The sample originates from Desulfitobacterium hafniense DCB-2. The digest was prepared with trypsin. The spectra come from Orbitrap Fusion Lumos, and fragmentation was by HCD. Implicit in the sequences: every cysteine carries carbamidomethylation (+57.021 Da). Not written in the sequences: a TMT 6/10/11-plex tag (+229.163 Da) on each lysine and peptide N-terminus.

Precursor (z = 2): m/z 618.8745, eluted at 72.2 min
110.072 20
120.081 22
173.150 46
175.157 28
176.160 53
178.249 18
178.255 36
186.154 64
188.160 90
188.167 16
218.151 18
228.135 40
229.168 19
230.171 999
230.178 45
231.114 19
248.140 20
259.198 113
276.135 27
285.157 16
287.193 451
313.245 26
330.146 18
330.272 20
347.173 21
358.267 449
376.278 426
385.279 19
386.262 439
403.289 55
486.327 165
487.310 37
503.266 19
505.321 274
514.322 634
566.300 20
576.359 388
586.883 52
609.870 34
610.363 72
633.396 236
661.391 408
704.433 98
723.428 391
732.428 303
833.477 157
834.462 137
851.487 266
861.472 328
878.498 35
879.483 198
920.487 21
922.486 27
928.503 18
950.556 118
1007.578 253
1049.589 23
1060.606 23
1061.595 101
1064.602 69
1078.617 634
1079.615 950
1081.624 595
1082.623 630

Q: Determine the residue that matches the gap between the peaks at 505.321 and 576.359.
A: gap=71.038; residue=alanine (A); residue mass=71.037

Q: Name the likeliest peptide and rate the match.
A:
  GVQFAEK	99%

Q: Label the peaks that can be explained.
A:
immonium F: 120.081
VQ internal: 228.135
cleaved tag: 230.171
QF-CO internal: 248.140
a1+: 259.198
QF internal: 276.135
b1+: 287.193
QFA internal: 347.173
a2+: 358.267
y1+: 376.278
b2+: 386.262
a3+: 486.327
y2-H2O+: 487.310
y2+: 505.321
b3+: 514.322
y3+: 576.359
prec-H2O++: 609.870
prec-NH3++: 610.363
a4+: 633.396
b4+: 661.391
a5+: 704.433
y4+: 723.428
b5+: 732.428
y5-H2O+: 833.477
y5-NH3+: 834.462
y5+: 851.487
b6+: 861.472
y6+: 950.556

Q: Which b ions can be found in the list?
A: b1, b2, b3, b4, b5 and b6.

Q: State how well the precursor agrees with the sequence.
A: Referenced to the computed m/z of 618.8713, the error is +5.2 ppm.

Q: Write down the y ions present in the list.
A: y1, y2, y3, y4, y5 and y6.

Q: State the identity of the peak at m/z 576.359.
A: m/z 576.359 corresponds to y3+, i.e. the last 3 residues (AEK), charge 1+.